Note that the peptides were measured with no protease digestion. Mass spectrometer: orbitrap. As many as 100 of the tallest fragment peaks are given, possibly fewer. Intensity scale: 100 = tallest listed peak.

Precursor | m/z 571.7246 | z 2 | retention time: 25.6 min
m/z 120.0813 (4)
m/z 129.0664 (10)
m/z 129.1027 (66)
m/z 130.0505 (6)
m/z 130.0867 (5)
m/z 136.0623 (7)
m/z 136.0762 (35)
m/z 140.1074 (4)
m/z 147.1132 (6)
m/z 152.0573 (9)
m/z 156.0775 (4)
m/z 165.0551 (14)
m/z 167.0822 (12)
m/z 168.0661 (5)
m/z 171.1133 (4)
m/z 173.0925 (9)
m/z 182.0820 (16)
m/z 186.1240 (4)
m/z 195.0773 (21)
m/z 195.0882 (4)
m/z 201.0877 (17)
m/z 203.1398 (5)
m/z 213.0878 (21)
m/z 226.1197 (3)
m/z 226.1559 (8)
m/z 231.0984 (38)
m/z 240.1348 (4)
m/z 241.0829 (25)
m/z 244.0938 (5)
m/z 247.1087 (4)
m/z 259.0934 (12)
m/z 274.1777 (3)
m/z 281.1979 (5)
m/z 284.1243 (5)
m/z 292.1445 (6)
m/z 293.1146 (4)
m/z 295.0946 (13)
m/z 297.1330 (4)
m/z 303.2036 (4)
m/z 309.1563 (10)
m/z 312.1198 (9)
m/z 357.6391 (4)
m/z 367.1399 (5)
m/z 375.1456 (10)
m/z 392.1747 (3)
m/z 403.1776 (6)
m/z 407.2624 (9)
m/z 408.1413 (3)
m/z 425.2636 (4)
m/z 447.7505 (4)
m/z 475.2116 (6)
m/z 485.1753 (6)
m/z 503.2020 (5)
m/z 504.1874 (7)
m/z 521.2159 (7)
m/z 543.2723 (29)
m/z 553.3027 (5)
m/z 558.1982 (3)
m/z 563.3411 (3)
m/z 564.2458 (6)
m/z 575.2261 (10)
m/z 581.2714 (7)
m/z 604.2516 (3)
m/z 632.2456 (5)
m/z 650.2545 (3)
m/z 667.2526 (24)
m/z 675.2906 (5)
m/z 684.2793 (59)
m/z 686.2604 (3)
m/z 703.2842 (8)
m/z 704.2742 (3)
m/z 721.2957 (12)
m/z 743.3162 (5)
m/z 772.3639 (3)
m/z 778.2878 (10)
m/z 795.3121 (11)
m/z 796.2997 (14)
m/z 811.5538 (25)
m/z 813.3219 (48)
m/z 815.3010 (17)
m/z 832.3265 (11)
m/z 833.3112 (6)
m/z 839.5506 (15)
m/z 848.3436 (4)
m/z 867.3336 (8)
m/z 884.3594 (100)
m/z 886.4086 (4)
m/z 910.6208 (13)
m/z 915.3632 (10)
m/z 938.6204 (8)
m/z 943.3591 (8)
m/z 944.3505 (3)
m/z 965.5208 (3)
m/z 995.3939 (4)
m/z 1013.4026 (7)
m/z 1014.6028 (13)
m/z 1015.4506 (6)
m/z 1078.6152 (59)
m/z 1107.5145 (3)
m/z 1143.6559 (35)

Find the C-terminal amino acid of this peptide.
Tyrosine, written Y.

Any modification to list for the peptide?
Nope.

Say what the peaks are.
{"182.0820": "y(1)", "581.2714": "y(4)", "684.2793": "y(5)", "813.3219": "y(6)", "884.3594": "y(7)", "1013.4026": "y(8)", "259.0934": "b(2)", "833.3112": "b(7)", "293.1146": "y(2)-NH3", "408.1413": "y(3)-NH3", "564.2458": "y(4)-NH3", "667.2526": "y(5)-NH3", "795.3121": "y(6)-H2O", "796.2997": "y(6)-NH3", "867.3336": "y(7)-NH3", "995.3939": "y(8)-H2O", "241.0829": "b(2)-H2O", "312.1198": "b(3)-H2O", "815.3010": "b(7)-H2O", "943.3591": "b(8)-H2O", "944.3505": "b(8)-NH3", "231.0984": "a(2)", "375.1456": "int CRD", "503.2020": "int CRDQ", "504.1874": "int ECRD", "136.0762": "immonium Y"}

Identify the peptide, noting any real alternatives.
1. EEAECRDQY, very high, 99%